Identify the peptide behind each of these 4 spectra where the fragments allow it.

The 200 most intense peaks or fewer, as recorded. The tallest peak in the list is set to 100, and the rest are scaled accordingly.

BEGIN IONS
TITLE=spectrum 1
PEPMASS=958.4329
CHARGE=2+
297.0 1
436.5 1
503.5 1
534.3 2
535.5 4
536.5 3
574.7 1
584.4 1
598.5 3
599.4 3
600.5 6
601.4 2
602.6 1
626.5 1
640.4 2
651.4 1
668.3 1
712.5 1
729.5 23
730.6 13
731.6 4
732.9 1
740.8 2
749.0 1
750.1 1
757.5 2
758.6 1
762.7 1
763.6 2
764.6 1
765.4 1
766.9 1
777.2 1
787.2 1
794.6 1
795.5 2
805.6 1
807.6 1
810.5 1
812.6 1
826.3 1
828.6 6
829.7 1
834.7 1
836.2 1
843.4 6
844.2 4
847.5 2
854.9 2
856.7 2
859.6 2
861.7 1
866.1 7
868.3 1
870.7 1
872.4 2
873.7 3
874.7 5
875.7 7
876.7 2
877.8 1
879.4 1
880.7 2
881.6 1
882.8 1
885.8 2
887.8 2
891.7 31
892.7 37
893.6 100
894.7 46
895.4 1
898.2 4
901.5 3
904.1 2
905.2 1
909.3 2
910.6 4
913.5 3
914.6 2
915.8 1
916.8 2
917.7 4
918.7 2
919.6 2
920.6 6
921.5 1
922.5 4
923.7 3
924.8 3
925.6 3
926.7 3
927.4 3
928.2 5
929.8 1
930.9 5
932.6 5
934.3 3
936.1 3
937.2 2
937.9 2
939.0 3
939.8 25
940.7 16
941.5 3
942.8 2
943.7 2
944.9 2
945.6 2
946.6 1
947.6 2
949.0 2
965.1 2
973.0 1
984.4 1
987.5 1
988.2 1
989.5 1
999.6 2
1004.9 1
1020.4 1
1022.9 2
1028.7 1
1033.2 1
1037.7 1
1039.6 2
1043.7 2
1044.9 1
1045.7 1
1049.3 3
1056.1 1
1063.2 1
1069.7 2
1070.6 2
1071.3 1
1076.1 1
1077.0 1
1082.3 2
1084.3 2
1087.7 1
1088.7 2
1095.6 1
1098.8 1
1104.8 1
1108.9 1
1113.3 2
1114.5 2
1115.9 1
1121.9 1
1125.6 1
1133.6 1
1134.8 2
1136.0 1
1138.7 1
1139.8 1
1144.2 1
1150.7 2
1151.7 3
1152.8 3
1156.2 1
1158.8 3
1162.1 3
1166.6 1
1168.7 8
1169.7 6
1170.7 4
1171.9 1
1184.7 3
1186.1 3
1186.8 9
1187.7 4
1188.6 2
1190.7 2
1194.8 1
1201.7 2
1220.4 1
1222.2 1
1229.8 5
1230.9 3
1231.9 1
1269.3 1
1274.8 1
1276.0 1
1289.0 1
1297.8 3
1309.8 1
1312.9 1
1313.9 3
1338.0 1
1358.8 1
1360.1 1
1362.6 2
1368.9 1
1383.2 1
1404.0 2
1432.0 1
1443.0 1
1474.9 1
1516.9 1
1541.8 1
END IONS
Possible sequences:
1. GPEDSAEADNTVPEQIDK as its M+1 isotope: doubtful
Ion assignments:
- 729.5: y6
- 730.6: y6 iso1
- 828.6: y7
- 829.7: y7 iso1
- 872.4: b9
- 1043.7: y9
- 1044.9: y9 iso1
- 1070.6: b11-NH3
- 1168.7: b12-H2O
- 1186.8: b12
- 1187.7: b12 iso1
- 1229.8: y11
- 1230.9: y11 iso1

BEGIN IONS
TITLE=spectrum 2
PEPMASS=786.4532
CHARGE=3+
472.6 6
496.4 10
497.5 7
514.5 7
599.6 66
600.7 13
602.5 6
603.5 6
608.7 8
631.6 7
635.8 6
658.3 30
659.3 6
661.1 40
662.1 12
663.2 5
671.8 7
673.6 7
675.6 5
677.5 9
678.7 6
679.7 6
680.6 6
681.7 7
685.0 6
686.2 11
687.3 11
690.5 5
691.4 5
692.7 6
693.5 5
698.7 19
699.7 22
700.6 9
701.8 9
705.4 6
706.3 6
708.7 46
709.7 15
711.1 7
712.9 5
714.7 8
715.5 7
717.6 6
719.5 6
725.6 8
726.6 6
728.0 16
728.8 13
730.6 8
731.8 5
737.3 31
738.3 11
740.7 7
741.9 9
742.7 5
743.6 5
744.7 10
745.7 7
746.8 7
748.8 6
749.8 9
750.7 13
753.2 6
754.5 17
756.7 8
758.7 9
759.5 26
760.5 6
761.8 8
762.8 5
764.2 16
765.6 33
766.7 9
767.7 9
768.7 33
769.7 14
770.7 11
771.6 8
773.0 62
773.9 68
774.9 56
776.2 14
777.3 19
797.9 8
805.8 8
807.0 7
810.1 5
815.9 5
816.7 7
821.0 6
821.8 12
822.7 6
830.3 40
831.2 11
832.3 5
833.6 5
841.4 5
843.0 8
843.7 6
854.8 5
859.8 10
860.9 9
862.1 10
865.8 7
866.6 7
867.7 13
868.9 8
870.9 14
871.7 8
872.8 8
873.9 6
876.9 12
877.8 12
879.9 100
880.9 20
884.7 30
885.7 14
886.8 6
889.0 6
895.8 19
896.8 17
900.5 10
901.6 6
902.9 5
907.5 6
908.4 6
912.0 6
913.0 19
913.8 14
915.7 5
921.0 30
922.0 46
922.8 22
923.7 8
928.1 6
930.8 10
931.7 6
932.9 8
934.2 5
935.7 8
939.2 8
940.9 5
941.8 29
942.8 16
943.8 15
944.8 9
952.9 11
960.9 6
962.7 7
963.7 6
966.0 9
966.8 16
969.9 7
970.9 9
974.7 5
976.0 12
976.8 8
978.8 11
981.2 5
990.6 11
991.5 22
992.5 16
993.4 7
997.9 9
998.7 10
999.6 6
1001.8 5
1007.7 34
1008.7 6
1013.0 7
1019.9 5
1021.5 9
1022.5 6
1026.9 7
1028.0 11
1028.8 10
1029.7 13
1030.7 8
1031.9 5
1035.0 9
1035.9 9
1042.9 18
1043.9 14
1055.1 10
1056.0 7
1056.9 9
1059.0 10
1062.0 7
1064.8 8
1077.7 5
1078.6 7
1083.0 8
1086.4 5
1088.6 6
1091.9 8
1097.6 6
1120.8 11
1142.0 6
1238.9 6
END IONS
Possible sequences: no peptide assigned

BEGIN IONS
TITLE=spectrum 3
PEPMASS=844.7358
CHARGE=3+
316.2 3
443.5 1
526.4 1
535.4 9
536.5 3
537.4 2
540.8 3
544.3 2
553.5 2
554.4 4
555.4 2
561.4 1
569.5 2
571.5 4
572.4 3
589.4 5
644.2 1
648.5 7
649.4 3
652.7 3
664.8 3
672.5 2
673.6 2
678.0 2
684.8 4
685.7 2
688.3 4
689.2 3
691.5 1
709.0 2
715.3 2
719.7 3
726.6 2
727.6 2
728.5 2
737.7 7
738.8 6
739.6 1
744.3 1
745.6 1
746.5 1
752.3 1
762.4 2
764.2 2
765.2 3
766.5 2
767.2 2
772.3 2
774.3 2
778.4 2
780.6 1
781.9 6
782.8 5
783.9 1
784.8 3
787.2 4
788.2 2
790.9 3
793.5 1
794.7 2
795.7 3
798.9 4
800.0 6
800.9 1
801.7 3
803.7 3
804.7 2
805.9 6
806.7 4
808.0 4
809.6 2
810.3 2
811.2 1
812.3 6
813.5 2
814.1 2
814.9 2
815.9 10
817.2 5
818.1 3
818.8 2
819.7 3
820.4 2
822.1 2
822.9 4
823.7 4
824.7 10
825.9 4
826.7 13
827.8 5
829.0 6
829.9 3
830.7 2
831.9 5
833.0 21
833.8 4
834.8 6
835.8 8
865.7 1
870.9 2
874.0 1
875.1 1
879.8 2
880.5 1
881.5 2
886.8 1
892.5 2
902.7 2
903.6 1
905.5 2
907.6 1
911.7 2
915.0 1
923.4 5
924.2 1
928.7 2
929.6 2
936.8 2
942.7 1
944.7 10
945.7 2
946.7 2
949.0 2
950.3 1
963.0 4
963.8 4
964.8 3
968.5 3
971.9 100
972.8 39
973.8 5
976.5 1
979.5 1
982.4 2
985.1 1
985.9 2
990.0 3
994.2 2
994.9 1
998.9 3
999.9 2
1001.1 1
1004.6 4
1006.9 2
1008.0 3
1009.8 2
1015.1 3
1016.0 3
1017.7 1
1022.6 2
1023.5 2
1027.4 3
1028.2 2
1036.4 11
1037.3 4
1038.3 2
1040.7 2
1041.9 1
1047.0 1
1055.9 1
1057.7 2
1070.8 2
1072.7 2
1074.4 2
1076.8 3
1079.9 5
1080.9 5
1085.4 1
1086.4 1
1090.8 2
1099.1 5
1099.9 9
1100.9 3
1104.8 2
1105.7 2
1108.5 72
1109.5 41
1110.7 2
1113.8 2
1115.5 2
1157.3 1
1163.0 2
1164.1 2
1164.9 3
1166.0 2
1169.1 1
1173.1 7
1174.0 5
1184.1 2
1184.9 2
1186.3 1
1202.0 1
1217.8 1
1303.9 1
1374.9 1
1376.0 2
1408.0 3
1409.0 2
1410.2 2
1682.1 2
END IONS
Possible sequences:
1. WEGSEPSQ[+0.9840]GVVASGSHTDAIPYAGK as its M+1 isotope: leaning
2. WEGSEPSQGVVASGSHTDAIPYAGK as its M+2 isotope: doubtful
Either deamidation, or the instrument picked a heavier isotope.
Protein match: Peptidase M20 dimerisation domain-containing protein (SELMODRAFT_80479, D8QXD1)
Ion assignments (best match):
- 316.2: b2
- 535.4: y5
- 536.5: y5 iso1
- 589.4: b5
- 648.5: y6
- 649.4: y6 iso1
- 737.7: y15(2+)
- 787.2: y16(2+)
- 815.9: y17(2+)
- 971.9: y20(2+)
- 1036.4: y21(2+)
- 1099.9: y23-H2O(2+)
- 1108.5: y23(2+)

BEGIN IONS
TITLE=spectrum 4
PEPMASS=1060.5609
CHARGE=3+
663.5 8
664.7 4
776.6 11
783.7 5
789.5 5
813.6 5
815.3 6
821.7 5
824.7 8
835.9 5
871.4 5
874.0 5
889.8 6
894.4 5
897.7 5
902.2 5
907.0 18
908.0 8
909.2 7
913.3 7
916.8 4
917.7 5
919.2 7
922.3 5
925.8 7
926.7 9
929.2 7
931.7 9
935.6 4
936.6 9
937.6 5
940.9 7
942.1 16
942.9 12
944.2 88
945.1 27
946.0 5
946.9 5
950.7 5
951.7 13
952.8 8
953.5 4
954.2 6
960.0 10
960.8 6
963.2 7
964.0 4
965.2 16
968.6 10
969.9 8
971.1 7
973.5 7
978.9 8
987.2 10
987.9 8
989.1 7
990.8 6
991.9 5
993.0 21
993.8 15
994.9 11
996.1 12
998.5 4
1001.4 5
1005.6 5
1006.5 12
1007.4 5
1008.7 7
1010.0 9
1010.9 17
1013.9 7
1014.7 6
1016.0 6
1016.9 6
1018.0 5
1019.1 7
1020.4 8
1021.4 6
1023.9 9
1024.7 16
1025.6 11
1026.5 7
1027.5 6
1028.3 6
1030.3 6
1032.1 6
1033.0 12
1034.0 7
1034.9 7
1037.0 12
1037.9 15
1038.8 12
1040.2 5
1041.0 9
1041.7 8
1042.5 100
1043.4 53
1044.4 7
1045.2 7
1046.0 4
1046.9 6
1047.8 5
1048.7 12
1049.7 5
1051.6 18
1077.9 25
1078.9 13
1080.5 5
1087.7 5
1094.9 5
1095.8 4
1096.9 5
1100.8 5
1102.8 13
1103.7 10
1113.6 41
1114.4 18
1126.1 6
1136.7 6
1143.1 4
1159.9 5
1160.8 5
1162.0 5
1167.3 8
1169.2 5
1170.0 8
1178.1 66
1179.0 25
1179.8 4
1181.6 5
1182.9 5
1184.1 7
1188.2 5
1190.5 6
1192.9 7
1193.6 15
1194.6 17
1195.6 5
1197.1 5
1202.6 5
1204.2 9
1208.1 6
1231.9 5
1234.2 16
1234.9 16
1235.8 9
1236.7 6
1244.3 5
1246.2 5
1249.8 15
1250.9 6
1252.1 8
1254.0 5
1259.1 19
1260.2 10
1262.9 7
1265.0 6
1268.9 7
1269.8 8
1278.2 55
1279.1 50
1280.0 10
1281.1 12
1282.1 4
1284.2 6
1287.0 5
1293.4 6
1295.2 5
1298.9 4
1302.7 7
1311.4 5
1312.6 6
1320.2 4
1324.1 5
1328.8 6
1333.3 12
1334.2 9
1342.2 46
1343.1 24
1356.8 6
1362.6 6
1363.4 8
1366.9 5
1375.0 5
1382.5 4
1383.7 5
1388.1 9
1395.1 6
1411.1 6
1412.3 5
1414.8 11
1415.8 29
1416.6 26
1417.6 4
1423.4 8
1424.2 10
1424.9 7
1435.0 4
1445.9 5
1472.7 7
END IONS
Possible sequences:
1. MSNYQSLEAAVTAAAEFLNAAVKPVLVAGN[+0.9840]K as its M+1 isotope: leaning
2. MSNYQSLEAAVTAAAEFLN[+0.9840]AAVKPVLVAGNK as its M+1 isotope: doubtful
3. MSNYQSLEAAVTAAAEFLNAAVKPVLVAGNK as its M+2 isotope: doubtful
Either deamidation, or the instrument picked a heavier isotope.
Ion assignments (best match):
- 907.0: y18(2+)
- 926.7: y9
- 953.5: b8
- 993.0: y20(2+)
- 1006.5: b19(2+) or b9-H2O
- 1113.6: y23(2+)
- 1178.1: y24(2+)
- 1194.6: b11
- 1195.6: b11 iso1
- 1234.9: y25(2+)
- 1278.2: y26(2+)
- 1342.2: y27(2+)

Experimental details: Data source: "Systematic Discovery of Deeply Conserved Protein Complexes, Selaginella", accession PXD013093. organism=Selaginella moellendorffii. The protease used was trypsin. Run on Orbitrap Fusion Lumos. Fragments were measured at unit resolution, so match them within 0.5 m/z.